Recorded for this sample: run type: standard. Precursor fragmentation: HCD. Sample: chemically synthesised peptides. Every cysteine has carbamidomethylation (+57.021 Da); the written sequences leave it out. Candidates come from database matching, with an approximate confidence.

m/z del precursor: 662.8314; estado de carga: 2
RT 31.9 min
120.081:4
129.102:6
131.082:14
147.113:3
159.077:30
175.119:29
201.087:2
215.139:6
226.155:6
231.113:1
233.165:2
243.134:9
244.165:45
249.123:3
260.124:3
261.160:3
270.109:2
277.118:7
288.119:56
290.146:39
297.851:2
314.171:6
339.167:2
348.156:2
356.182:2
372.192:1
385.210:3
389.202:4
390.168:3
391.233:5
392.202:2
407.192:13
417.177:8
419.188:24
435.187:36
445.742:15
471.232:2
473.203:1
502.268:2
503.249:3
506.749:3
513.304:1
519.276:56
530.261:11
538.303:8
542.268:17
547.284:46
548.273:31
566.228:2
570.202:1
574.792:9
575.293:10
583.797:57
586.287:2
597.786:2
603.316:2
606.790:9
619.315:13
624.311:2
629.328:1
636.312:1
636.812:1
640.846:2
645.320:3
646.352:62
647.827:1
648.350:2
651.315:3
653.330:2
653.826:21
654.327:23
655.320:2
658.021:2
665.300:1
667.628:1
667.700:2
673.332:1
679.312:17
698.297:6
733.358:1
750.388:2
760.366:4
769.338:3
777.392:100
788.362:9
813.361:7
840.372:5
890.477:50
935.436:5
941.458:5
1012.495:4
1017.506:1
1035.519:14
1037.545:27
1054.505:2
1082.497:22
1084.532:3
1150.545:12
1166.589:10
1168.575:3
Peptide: SAEFLMVKEDR - high
PTMs: none | Error: -0.8 ppm | Matched intensity: 77% | Measured neutral mass: 1323.648 Da | Order taken from the database: none
Labelled peaks: 175.119 [y1+] | 290.146 [y2+] | 419.188 [y3+] | 547.284 [y4+] | 646.352 [y5+] | 777.392 [y6+] | 389.202 [y6++] | 890.477 [y7+] | 445.742 [y7++] | 1037.545 [y8+] | 519.276 [y8++] | 1166.589 [y9+] | 583.797 [y9++] | 619.315 [y10++] | 159.077 [b2+] | 288.119 [b3+] | 435.187 [b4+] | 548.273 [b5+] | 679.312 [b6+] | 1035.519 [b9+] | 1150.545 [b10+] | 629.328 [y5-NH3+] | 574.792 [y9-H2O++] | 270.109 [b3-H2O+] | 417.177 [b4-H2O+] | 530.261 [b5-H2O+] | 760.366 [b7-H2O+] | 1017.506 [b9-H2O+] | 131.082 [a2+] | 260.124 [a3+] | 407.192 [a4+] | 651.315 [a6+] | 653.826 [p-H2O++] | 201.087 [int AE] | 233.165 [int FL-CO] | 249.123 [int EF-CO] | 261.160 [int FL] | 277.118 [int EF] | 348.156 [int AEF] | 392.202 [int FLM] | 120.081 [immonium F] | 575.293 [y9-H2O++ isotope] | 654.327 [p-H2O++ isotope]
Further peaks fit a co-eluting peptide: LEAAKCDFFPK/2 at m/z 663.33, with 147.113 [y1+] | 243.134 [b2+] | 244.165 [y2+] | 314.171 [b3+] | 385.210 [b4+] | 391.233 [y3+] | 513.304 [b5+] | 538.303 [y4+] | 653.330 [y5+] | 673.332 [b6+] | 788.362 [b7+] | 813.361 [y6+] | 935.436 [b8+] | 941.458 [y7+] | 1012.495 [y8+] | 1082.497 [b9+]